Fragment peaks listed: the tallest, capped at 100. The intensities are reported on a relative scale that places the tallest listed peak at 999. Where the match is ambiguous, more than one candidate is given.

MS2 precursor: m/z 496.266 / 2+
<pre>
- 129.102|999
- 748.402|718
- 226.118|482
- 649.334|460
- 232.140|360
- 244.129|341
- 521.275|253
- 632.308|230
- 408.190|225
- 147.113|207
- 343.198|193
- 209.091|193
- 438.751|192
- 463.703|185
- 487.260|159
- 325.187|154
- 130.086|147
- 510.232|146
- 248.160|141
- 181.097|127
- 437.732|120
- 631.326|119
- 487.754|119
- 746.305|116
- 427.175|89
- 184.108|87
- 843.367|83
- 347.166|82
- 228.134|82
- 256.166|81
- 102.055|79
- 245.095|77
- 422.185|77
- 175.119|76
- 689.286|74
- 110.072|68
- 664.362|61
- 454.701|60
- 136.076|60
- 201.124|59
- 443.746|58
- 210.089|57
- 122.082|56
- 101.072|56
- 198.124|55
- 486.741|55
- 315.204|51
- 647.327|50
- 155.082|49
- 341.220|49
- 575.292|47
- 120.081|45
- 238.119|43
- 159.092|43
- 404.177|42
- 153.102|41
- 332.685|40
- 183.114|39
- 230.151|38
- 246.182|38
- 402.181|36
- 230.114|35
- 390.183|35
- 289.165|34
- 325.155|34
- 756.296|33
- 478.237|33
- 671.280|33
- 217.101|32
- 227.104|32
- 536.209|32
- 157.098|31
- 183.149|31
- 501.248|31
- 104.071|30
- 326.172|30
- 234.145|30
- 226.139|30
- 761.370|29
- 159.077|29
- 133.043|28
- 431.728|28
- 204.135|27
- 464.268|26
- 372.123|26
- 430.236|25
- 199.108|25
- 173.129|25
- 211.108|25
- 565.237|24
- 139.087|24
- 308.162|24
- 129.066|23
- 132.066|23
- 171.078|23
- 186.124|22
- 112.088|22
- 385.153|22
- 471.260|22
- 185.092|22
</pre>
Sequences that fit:
* DKVQLC[Carbamidomethyl]TK (50%)
* DKVQIC[Carbamidomethyl]TK (50%)
Neutral mass: 990.517 Da
Matched peaks under the best match: y1 +K at 147.11 | y2 +T at 248.16 | y3 +C[Carbamidomethyl] at 408.19 | y4 +L at 521.28 | y5 +Q at 649.33 | y6 +V at 748.40 | y7^2 +K at 438.75 | b2 +DK at 244.13 | b3 +V at 343.20 | b4 +Q at 471.26 | y1-18 at 129.10 | y1-17 at 130.09 | y2-18 at 230.15 | y3-18 at 390.18 | y5-18 at 631.33 | y5-17 at 632.31 | y7-17^2 at 430.24 | b2-18 at 226.12 | b2-17 at 227.10 | b3-18 at 325.19 | b3-17 at 326.17 | a3 at 315.20 | precursor-18^2 at 487.26 | precursor-17^2 at 487.75 | internal-VQ at 228.13 | internal-VQL at 341.22 | internal-QLC[Carbamidomethyl] at 402.18 | internal-VQLC[Carbamidomethyl] at 501.25 | Imm-Q at 101.07 | Imm-C(cam) at 133.04

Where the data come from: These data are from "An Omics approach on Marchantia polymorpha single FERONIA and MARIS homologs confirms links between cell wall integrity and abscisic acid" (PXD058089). Derived from Marchantia polymorpha. The digesting enzyme was trypsin. The measurements used Q Exactive Plus as the mass spectrometer and HCD for fragmentation.